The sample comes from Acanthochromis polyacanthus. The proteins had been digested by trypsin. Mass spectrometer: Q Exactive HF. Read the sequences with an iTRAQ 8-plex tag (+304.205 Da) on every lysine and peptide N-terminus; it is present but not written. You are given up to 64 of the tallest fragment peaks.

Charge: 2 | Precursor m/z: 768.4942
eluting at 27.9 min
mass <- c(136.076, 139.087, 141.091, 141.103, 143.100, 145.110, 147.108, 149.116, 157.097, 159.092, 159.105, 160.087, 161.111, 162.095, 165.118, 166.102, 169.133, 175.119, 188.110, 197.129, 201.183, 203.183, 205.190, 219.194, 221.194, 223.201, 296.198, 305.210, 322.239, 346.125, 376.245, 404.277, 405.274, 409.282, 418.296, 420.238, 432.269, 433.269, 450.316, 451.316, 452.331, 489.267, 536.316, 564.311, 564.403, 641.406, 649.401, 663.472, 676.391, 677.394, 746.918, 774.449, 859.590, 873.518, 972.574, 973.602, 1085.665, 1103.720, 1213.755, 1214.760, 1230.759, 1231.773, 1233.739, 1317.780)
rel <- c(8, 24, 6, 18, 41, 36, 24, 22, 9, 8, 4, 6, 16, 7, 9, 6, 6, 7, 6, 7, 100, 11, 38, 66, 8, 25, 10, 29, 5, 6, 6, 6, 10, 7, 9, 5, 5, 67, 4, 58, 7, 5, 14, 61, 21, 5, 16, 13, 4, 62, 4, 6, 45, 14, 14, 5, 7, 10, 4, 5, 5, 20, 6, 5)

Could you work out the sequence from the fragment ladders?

The precursor's neutral mass is 1534.974 Da, given m/z 768.4942 and charge 2+.

y series, C-terminal residue first, counted from water plus a proton (19.018):
y1 451.316: +432.298 = K(+304.21)
y2 564.403: +113.087 = L/I
y3 663.472: +99.069 = V
y5 859.590: +196.118 = a gap consistent with P + V
y7 1103.720: +244.130 = a gap consistent with F + P, or L/I + M
From the last y ion to the intact peptide (MH+): 432.26 = Q with the terminal +304.21

The b series is read from the N-terminus and starts from a proton (1.007):
b1 433.269: +432.262 = Q with the terminal +304.21
b2 564.311: +131.042 = M
b3 677.394: +113.083 = L/I
b4 774.449: +97.055 = P
b5 873.518: +99.069 = V
b6 972.574: +99.056 = V
b7 1085.665: +113.091 = L/I
What is left from the last b ion to MH+ less water: 432.31 = K(+304.21)

Result: QMLPVVLK, 1534.973 Da (calculated). The masses do not tell L from I, so that choice is not read from the ladders.

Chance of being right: 99%
Peaks accounted for:
296.20,int(PVV)
305.21,tag ion
405.27,a1
409.28,int(LPVV)
433.27,b1
451.32,y1
536.32,a2
564.31,b2
564.40,y2
649.40,a3
663.47,y3
677.39,b3
774.45,b4
859.59,y5
873.52,b5
972.57,b6
1085.67,b7
1103.72,y7